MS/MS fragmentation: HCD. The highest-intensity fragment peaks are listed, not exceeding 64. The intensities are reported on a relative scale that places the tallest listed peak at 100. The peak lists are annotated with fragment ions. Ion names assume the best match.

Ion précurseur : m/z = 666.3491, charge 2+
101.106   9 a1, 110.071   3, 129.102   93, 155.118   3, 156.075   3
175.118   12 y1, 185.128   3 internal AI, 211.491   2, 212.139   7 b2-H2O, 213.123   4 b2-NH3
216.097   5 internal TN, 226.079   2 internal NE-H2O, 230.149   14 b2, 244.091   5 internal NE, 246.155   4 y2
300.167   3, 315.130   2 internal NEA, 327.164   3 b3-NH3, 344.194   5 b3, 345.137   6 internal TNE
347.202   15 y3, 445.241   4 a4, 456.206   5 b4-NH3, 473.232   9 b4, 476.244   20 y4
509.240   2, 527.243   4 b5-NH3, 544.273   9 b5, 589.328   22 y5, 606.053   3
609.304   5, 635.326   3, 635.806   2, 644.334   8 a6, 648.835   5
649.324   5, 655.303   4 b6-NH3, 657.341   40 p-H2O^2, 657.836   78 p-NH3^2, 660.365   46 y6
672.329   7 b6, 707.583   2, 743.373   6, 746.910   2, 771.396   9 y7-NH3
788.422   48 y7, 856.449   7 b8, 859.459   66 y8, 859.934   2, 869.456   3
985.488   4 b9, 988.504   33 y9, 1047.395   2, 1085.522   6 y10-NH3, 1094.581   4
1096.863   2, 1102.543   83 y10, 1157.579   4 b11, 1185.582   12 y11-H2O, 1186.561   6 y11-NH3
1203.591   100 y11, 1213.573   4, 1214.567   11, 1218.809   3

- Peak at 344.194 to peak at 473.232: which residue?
  A gap of 129.038 fits glutamate (E), residue mass 129.043.

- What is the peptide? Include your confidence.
  KTNEAQAIETAR (0.99)

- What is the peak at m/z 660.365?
  The peak at m/z 660.365 is the ion y6, which here means the last 6 residues (AIETAR), charge 1+.

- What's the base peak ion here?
  The peak at m/z 1203.591 is assigned to y11, which represents the last 11 residues (TNEAQAIETAR), charge 1+.

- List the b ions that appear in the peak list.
  b2, b3, b4, b5, b6, b8, b9 and b11.

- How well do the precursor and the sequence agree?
  The theoretical value, m/z 666.3493, yields a relative error of -0.3 ppm.